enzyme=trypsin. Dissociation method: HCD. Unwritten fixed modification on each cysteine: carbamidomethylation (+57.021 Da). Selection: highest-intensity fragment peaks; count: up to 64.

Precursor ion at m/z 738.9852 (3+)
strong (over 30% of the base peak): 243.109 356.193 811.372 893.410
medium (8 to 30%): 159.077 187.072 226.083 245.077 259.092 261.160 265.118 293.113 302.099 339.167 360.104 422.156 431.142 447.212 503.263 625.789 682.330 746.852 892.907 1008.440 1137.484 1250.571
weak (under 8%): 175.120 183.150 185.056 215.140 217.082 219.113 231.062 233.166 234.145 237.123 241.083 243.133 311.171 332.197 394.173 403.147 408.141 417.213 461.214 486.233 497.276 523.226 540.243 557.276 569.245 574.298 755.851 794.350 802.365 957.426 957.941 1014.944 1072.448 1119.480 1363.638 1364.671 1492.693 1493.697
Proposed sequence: ADDEYEEILEDVRDECSK, secure, 99%
Modified residues: only the fixed ones
Chemical formula: C90H139N23O40S
Calculated mass: 2213.9270 Da
Precursor error: +3.0 ppm
Bonds covered: 14 of 17
Peak labels:
mz,ion
893.410,y7+
811.372,y13++
302.099,b3+
892.907,y14++
1250.571,y10+
746.852,y12++
245.077,int. DE
187.072,b2+
293.113,int. EY
682.330,y11++
625.789,y10++
1137.484,y9+
422.156,int. EYE
1008.440,y8+
447.212,y7++
259.092,int. EE
159.077,a2+
265.118,int. EY-CO
360.104,int. DDE
431.142,b4+
486.233,int. DVRD
1014.944,y16++
215.140,int. EI-CO
802.365,y13-H2O++
234.145,y2+
243.133,int. EI
231.062,int. DD
217.082,int. DE-CO
1072.448,y17++
569.245,y9++
1493.697,y12+ 13C
1492.693,y12+
403.147,a4+
794.350,y6+
394.173,y3+
408.141,int. DEY
1119.480,y9-H2O+
241.083,int. EE-H2O
957.426,y15++